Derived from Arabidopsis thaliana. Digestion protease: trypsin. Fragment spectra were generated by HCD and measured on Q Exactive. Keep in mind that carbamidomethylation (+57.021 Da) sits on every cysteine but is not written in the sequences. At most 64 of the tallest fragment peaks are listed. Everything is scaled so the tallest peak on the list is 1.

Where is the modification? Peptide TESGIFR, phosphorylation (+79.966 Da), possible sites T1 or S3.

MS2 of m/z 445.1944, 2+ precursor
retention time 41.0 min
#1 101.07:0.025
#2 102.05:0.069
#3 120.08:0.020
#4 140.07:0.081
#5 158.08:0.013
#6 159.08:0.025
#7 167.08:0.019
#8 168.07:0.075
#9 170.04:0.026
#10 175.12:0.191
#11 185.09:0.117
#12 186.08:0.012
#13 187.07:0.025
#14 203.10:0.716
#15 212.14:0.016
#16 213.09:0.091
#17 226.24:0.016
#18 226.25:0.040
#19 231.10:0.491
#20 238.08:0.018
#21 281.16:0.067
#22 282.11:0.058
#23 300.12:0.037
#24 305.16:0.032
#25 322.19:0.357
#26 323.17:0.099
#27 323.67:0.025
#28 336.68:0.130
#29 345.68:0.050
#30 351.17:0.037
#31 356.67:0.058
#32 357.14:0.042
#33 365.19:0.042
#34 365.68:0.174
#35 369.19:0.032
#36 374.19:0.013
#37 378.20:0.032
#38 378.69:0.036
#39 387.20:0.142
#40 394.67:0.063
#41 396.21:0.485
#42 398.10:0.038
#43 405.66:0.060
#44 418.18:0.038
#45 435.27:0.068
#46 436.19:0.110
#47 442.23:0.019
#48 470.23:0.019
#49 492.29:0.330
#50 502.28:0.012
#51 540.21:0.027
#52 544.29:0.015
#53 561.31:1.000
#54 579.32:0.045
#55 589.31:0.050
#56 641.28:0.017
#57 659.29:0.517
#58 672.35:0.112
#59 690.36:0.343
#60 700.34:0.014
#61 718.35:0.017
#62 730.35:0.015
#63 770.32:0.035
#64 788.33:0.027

The modification sits at S3, so the peptide is TES(ph)GIFR. b2 at 231.10, y6^2 at 394.67 and y5 at 659.29: consistent with S3, not with T1.

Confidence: 0.99
What each peak is:
| m/z | ion |
|---|---|
| 102.05 | imm E |
| 120.08 | imm F |
| 175.12 | y1 |
| 203.10 | a2 |
| 213.09 | b2-18 |
| 231.10 | b2 |
| 281.16 | y5-98^2 |
| 300.12 | b3-98 |
| 305.16 | y2-17 |
| 322.19 | y2 |
| 345.68 | y6-98^2 |
| 357.14 | b4-98 |
| 394.67 | y6^2 |
| 396.21 | prec-98^2 |
| 398.10 | b3 |
| 435.27 | y3 |
| 436.19 | prec-18^2 |
| 470.23 | b5-98 |
| 492.29 | y4 |
| 561.31 | y5-98 |
| 641.28 | y5-18 |
| 659.29 | y5 |
| 690.36 | y6-98 |
| 770.32 | y6-18 |
| 788.33 | y6 |